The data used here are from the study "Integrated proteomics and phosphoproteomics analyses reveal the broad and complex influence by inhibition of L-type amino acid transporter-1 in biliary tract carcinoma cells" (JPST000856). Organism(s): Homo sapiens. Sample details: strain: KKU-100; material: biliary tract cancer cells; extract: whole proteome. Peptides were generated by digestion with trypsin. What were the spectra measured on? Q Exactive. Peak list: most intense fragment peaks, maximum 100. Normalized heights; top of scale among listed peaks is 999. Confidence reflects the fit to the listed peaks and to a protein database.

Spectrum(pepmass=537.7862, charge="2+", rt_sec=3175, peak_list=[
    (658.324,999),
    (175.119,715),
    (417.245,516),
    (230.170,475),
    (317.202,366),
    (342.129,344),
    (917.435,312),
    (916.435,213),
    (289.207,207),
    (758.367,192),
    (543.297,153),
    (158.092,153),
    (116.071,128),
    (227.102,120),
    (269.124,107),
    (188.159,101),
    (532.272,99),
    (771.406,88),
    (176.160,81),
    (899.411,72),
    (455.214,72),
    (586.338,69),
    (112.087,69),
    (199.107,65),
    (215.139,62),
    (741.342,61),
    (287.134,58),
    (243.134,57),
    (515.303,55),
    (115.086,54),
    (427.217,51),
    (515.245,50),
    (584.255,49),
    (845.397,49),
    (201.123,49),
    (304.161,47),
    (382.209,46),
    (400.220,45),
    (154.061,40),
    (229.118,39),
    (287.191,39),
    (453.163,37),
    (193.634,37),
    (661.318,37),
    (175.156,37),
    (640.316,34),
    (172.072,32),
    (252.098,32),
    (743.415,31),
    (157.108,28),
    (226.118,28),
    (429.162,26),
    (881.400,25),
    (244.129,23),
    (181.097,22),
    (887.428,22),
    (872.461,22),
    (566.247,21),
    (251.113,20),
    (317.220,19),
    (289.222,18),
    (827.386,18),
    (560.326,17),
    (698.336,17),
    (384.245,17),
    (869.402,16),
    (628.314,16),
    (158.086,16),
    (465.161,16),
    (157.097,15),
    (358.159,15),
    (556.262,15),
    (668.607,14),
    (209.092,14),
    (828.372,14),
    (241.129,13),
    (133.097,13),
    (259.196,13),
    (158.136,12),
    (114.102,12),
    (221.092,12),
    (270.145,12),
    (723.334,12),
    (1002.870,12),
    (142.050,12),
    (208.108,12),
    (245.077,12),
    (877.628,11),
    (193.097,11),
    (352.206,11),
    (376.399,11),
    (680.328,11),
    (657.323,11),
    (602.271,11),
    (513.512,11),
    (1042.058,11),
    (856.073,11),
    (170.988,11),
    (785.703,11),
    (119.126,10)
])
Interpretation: [TMT6plex]-SPEDLER [99%]
Mods: a TMT 6/10/11-plex tag on the N-terminus
Formula: C42[13C]4H76N11[15N]O17
Calculated mass: 1073.5556 Da
Precursor mass error: +2.1 ppm
Matched intensity: 70%
Cleavages seen: 6 of 6
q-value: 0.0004
Labelled peaks:
immonium R-NH3: 112.087
y1-H2O: 157.108
y1-NH3: 158.092
y1: 175.119
PE-CO internal: 199.107
DL-CO internal: 201.123
PE-H2O internal: 209.092
LE-CO internal: 215.139
PE internal: 227.102
DL internal: 229.118
whole tag: 230.170
LE internal: 243.134
ED internal: 245.077
y2-NH3: 287.134
a1: 289.207
y2: 304.161
b1: 317.202
PED internal: 342.129
EDL internal: 358.159
y3-NH3: 400.220
y3: 417.245
PEDL internal: 455.214
y4-NH3: 515.245
a3: 515.303
y4: 532.272
b3: 543.297
PEDLE internal: 584.255
b4-H2O: 640.316
b4: 658.324
y5: 661.318
y6-NH3: 741.342
a5: 743.415
y6: 758.367
b5: 771.406